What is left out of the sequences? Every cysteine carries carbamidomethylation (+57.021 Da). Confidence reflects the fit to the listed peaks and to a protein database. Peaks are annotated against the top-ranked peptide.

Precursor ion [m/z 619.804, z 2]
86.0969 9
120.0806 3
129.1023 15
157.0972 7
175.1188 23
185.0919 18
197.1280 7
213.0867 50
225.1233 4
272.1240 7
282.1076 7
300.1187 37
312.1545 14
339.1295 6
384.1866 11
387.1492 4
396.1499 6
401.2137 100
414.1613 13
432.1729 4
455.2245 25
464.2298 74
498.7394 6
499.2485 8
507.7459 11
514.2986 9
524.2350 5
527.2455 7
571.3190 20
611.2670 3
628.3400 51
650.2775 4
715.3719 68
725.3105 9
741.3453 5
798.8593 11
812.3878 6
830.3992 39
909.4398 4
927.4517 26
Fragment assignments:
ion	m/z
y1	175.12
y3	401.21
y4	514.30
y5	571.32
y6	628.34
y7	715.37
y8	830.40
y9	927.45
y9 2+	464.23
y10 2+	507.75
b2	225.12
b3	312.15
b5	524.24
b6	611.27
b8	725.31
y3-NH3	384.19
y8-H2O	812.39
y9-H2O	909.44
y9-H2O 2+	455.22
y10-H2O 2+	498.74
b7-H2O	650.28
a2	197.13
int. SP-CO	157.10
int. SP	185.09
int. PD	213.09
int. SPD-H2O	282.11
int. SPD	300.12
int. SPDS	387.15
int. PDSGG	414.16
int. PDSGGL	527.25
Imm-L/I	86.10
Peptide candidates:
1. [Gln->pyro-Glu]-QISPDSGGLPER (prob. 99%)
Molecular formula: C52H83N15O20
Bond coverage: 9 of 11
Protein: Far upstream element-binding protein 2 (KHSRP, Q92945)
Protein's organism: Homo sapiens
Neutral mass: 1237.593 Da

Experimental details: The sample was taken from Homo sapiens. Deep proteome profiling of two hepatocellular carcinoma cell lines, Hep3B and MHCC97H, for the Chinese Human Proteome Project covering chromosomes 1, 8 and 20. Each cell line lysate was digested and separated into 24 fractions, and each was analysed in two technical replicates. Conditions of this sample: run type: fraction series; strain: Hep3B; material: cells; health: hepatocellular carcinoma; method: Q Exactive, data-dependent LC-MS/MS; fraction: fraction 20. Ions fragmented via HCD.